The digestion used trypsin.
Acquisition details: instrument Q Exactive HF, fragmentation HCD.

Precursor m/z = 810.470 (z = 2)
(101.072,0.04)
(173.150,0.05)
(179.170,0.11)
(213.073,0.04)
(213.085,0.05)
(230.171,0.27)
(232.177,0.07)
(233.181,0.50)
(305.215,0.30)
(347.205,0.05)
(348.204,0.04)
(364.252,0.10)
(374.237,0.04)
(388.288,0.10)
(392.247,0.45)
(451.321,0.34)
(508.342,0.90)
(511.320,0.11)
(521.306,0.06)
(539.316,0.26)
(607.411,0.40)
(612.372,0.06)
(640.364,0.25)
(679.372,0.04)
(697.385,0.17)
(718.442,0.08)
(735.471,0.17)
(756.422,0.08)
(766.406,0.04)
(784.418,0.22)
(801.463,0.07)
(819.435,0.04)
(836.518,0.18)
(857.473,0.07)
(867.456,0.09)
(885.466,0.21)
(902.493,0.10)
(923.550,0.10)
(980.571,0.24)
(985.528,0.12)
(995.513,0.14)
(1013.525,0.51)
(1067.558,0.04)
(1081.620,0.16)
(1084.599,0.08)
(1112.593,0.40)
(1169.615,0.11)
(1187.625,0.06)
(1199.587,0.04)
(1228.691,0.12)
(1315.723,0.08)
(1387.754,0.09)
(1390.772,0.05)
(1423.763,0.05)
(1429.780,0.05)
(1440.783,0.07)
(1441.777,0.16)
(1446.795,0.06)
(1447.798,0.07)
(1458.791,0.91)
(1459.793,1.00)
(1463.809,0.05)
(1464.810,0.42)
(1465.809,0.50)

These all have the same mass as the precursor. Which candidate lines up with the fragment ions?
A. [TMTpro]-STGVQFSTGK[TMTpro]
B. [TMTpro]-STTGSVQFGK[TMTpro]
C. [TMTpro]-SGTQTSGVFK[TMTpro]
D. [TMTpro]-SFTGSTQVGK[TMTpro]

Option D, [TMTpro]-SFTGSTQVGK[TMTpro].

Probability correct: 99%
Fragment assignments:
508.34 → y2
1013.53 → b7
392.25 → b1
607.41 → y3
1112.59 → b8
451.32 → y1
305.22 → whole tag
539.32 → b2
640.36 → b3
980.57 → y7
784.42 → b5
885.47 → b6
836.52 → y5
697.39 → b4
735.47 → y4
1081.62 → y8
995.51 → b7-H2O
985.53 → a7
1228.69 → y9
1169.62 → b9
511.32 → a2
364.25 → a1
923.55 → y6
867.46 → b6-H2O
1084.60 → a8
756.42 → a5
718.44 → y4-NH3
857.47 → a6
801.46 → precursor-H2O^2
521.31 → b2-H2O
612.37 → a3
679.37 → b4-H2O
766.41 → b5-H2O
101.07 → Imm-Q